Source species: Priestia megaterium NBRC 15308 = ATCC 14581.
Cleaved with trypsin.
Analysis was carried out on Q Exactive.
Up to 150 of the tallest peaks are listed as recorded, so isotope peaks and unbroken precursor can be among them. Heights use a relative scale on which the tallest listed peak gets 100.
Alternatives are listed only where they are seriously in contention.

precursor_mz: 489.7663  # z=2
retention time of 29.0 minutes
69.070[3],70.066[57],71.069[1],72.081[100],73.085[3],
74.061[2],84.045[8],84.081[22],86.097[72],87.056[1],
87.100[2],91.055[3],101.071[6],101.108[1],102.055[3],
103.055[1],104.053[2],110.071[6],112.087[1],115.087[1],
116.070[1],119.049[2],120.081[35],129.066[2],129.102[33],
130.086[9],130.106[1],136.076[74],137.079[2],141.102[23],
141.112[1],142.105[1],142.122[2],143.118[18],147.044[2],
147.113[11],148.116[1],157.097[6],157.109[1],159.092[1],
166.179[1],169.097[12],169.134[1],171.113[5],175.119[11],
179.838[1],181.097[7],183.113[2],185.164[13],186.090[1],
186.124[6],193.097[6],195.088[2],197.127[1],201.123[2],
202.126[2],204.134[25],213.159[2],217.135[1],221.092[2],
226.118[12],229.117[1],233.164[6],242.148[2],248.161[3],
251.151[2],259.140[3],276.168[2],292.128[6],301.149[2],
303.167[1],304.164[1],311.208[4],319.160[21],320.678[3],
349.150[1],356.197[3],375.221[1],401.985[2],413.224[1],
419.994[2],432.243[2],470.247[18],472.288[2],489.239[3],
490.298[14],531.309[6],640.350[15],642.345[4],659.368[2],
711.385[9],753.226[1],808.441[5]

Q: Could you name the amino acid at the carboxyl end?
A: K, that is, lysine.

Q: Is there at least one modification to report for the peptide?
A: None to report.

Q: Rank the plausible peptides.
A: VGYQVIDGK
Chance of being right: 99%

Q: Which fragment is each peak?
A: 72.081 -> V immonium | 73.085 -> V immonium 13C | 84.045 -> Q-NH3 immonium | 84.081 -> K-NH3 immonium | 86.097 -> L/I immonium | 87.100 -> L/I immonium 13C | 101.071 -> Q immonium | 101.108 -> K immonium | 129.102 -> a2 | 130.086 -> y1-NH3 | 130.106 -> a2 13C | 136.076 -> Y immonium | 137.079 -> Y immonium 13C | 147.113 -> y1 | 148.116 -> y1 13C | 157.097 -> b2 | 185.164 -> internal VI-CO | 186.124 -> y2-H2O | 193.097 -> internal GY-CO | 201.123 -> internal ID-CO | 204.134 -> y2 | 213.159 -> internal VI | 221.092 -> internal GY | 229.117 -> internal ID | 292.128 -> internal YQ | 301.149 -> y3-H2O | 319.160 -> y3 | 349.150 -> internal GYQ | 432.243 -> y4 | 531.309 -> y5 | 642.345 -> y6-NH3 | 659.368 -> y6

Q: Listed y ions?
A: y1, y2, y3, y4, y5 and y6.